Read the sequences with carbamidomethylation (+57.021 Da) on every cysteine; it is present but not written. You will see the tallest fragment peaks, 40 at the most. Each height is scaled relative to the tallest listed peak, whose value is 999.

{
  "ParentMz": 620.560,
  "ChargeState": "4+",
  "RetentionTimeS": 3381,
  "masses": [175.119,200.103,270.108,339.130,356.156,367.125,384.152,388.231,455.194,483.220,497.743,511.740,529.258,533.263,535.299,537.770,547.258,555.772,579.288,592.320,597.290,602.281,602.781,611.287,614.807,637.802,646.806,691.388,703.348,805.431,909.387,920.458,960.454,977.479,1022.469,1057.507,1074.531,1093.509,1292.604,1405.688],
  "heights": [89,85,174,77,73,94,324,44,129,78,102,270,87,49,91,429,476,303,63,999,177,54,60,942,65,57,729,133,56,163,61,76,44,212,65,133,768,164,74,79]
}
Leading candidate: SVEM(ox)HHTALAQAIPGDNVGFNVR, probability 99%
Calculated mass: 2478.2074 Da; Share of listed intensity explained: 88%; Backbone bonds with an ion: 14 of 22; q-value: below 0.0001; Protein: Elongation factor 1-alpha (EHI_052400, C4MAC9); Protein's organism: Entamoeba histolytica; Measured neutral mass: 2478.211 Da
Peaks accounted for: 175.119 -> y(1) +R, 388.231 -> y(3) +NV, 535.299 -> y(4) +F, 592.320 -> y(5) +G, 691.388 -> y(6) +V, 805.431 -> y(7) +N, 920.458 -> y(8) +D, 977.479 -> y(9) +G, 1074.531 -> y(10) +P, 537.770 -> y(10)++, 909.387 -> b(8), 455.194 -> b(8)++, 1022.469 -> b(9) +L, 511.740 -> b(9)++, 1093.509 -> b(10) +A, 547.258 -> b(10)++, 611.287 -> b(11)++ +Q, 1292.604 -> b(12) +A, 646.806 -> b(12)++, 1405.688 -> b(13) +I, 703.348 -> b(13)++, 960.454 -> y(9)-NH3, 1057.507 -> y(10)-NH3, 529.258 -> y(10)-NH3++, 602.281 -> b(11)-H2O++, 637.802 -> b(12)-H2O++, 200.103 -> int. AQ, 270.108 -> int. PGD, 384.152 -> int. PGDN, 483.220 -> int. PGDNV, 602.781 -> b(11)-H2O++ isotope

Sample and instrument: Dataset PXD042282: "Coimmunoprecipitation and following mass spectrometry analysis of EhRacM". Taxon: Entamoeba histolytica HM-1:IMSS. Sample details: strain: HM-1:IMSS; material: trophozoites; genotype: HA-EhRacM overexpression; treatment: DSP crosslinking; medium: BIS medium; extract: anti-HA co-immunoprecipitation eluate. The enzyme used for digestion was trypsin. What were the spectra measured on? Orbitrap Fusion Lumos.